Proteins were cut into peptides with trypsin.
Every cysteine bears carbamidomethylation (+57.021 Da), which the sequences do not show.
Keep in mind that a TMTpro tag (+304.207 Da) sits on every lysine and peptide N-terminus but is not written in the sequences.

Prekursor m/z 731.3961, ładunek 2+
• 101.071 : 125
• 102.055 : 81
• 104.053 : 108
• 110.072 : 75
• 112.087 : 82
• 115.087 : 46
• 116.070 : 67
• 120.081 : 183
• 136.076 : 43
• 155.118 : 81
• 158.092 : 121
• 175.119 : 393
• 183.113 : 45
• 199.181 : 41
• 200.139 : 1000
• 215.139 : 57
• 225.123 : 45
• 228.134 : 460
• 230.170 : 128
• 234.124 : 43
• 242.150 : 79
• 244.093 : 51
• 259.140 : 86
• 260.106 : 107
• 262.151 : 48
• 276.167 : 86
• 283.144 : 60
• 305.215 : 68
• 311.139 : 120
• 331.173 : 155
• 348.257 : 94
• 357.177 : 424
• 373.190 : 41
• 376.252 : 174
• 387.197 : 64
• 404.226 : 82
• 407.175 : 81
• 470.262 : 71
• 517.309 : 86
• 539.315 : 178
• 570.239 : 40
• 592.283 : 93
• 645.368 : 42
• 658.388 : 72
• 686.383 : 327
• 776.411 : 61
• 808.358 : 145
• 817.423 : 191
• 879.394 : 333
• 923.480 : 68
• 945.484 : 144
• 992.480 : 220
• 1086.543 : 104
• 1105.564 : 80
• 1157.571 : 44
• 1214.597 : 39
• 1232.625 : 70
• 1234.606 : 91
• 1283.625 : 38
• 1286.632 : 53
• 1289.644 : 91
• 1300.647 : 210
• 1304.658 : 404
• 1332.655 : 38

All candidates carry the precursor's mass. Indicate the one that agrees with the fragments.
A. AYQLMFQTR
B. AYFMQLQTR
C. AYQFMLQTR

B, AYFMQLQTR. A count of matched b and y ions gives 7 for A, 13 for B and 9 for C.

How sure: near certain
Peak labels: imm. Q at 101.071, imm. M at 104.053, imm. R-NH3 at 112.087, imm. F at 120.081, imm. Y at 136.076, y(1)-NH3 at 158.092, y(1) at 175.119, y(2)-NH3 at 259.140, y(2) at 276.167, cleaved tag at 305.215, a(1) at 348.257, int(MQL) at 373.190, b(1) at 376.252, y(3)-NH3 at 387.197, y(3) at 404.226, int(FMQ) at 407.175, y(4) at 517.309, b(2) at 539.315, int(YFMQ) at 570.239, y(5) at 645.368, a(3) at 658.388, b(3) at 686.383, y(6) at 776.411, b(4) at 817.423, y(7) at 923.480, b(5) at 945.484, y(8) at 1086.543